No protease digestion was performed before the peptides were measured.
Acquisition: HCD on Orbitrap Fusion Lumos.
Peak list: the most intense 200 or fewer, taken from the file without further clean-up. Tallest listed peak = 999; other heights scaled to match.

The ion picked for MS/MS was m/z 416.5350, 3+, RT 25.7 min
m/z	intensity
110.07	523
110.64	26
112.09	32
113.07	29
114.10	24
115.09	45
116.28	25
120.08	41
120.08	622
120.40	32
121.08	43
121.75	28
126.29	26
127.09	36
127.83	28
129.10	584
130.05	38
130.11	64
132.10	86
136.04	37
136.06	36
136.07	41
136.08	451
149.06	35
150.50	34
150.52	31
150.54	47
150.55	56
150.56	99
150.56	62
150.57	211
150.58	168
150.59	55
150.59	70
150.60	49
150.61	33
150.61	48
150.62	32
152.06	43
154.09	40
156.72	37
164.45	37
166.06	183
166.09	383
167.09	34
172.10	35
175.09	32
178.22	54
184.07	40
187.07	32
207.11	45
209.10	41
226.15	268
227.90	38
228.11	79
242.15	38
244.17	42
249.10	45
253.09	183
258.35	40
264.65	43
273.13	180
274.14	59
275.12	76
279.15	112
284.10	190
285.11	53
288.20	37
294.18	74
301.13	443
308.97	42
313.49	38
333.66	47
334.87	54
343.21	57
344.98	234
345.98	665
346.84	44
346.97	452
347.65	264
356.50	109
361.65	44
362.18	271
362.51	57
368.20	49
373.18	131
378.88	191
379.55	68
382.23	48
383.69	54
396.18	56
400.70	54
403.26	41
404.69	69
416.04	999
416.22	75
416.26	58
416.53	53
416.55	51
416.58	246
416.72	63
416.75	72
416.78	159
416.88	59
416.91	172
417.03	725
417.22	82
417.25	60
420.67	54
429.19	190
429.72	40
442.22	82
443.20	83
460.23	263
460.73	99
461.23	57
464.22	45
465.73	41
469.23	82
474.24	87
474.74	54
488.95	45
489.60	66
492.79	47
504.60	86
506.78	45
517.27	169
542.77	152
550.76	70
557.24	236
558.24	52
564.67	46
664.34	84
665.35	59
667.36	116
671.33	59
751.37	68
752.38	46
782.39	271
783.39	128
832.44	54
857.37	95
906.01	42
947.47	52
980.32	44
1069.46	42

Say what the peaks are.
imm F: 120.08
imm H: 110.07
imm Y: 136.08
b_2: 301.13
y_1: 166.09
y_9+++: 362.18
b_7++: 429.19
a_2: 273.13
y_9++: 542.77
b_7: 857.37
y_8++: 474.24
internal DGNR: 443.20
internal GNRN: 442.22
y_2: 294.18
a_2 13C: 274.14
y_9+++ 13C: 362.51
y_8++ 13C: 474.74
b_7-NH3++: 420.67
y_7: 832.44
prec+++: 416.53
y_8: 947.47
imm F 13C: 121.08
y_8-NH3++: 465.73
y_1 13C: 167.09
imm R-NH3: 112.09

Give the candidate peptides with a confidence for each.
YHDGNRNPKF
Confidence in the match: very high
Other contenders: none in contention